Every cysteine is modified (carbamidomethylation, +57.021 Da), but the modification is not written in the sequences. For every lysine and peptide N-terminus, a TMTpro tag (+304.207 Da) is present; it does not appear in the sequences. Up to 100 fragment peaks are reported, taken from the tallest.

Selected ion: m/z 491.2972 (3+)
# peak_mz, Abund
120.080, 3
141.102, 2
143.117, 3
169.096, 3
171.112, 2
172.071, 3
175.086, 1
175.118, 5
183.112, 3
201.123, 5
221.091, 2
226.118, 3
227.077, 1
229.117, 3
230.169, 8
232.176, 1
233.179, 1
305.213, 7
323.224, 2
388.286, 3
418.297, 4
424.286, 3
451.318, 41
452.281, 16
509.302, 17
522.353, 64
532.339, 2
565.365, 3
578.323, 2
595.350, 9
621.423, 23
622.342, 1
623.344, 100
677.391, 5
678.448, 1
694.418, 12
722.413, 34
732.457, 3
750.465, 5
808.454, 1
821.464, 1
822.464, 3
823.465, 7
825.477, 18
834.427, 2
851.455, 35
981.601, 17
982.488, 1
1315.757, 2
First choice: FGNVEVAK
Confidence: 99%
Molecular formula: C55[13C]14H112N12[15N]4O18 | Explained intensity: 80% | Neutral mass: 1470.870 Da | Order not fixed by the main ion series: none
Fragment matches: 451.32 [y1], 522.35 [y2], 621.42 [y3], 750.47 [y4], 452.28 [b1], 509.30 [b2], 623.34 [b3], 722.41 [b4], 851.46 [b5], 732.46 [y4-H2O], 834.43 [b5-NH3], 424.29 [a1], 595.35 [a3], 694.42 [a4], 823.47 [a5], 143.12 [int. VA-CO], 171.11 [int. VA], 172.07 [int. GN], 201.12 [int. VE-CO], 229.12 [int. VE], 120.08 [Imm-F], 305.21 [intact tag]

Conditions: The protein sample was treated with trypsin for digestion. These spectra were measured on Orbitrap Exploris 480. The software merged each recognised isotope cluster into one peak at charge 1.